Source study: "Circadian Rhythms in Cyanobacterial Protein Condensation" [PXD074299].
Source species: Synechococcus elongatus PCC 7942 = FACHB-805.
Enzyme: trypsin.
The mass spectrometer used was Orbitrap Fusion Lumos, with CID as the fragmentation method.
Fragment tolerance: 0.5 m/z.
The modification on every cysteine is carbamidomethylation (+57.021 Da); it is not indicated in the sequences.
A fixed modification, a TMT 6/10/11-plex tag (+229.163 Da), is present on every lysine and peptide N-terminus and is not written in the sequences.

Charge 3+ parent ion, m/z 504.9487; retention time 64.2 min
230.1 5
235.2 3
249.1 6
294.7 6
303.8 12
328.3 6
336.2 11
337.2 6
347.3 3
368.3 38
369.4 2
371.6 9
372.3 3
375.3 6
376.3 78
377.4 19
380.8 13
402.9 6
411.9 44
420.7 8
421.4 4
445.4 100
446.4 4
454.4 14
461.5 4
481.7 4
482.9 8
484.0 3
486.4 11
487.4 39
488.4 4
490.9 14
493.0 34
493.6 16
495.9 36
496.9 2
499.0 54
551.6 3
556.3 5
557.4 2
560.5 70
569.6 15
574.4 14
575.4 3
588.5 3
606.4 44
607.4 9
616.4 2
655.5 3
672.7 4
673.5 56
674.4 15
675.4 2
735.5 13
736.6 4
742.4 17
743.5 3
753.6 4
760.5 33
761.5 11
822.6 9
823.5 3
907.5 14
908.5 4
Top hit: ADGTVSFTEK (prob. 0.99)
PTMs: only the fixed ones | Mass error: +0.4 ppm | Intensity explained: 72% | Bonds covered: 5 of 9 | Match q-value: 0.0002 | Protein match: Photosystem II extrinsic protein O (psbO, P11472) | Residues: 117-126 | Taxon: Synechococcus elongatus | Observed mass: 1511.824 Da
Fragment matches: 445.4 -> a3 | 376.3 -> y1 | 560.5 -> b9-H2O++ | 673.5 -> b5 | 499.0 -> precursor-H2O+++ | 606.4 -> y3 | 487.4 -> y2-H2O | 495.9 -> b8-H2O++ | 760.5 -> b6 | 377.4 -> y1 isotope | 742.4 -> b6-H2O | 569.6 -> b9++ | 674.4 -> b5 isotope | 907.5 -> b7 | 574.4 -> b4 | 454.4 -> b7++ | 380.8 -> b6++ | 735.5 -> y4-H2O | 303.8 -> y3++ | 761.5 -> b6 isotope | 607.4 -> y3 isotope | 420.7 -> y5++ | 328.3 -> b5-H2O++ | 556.3 -> b4-H2O | 908.5 -> b7 isotope | 753.6 -> y4 | 736.6 -> y4-H2O isotope | 655.5 -> b5-H2O | 743.5 -> b6-H2O isotope | 588.5 -> y3-H2O | 575.4 -> b4 isotope | 557.4 -> b4-H2O isotope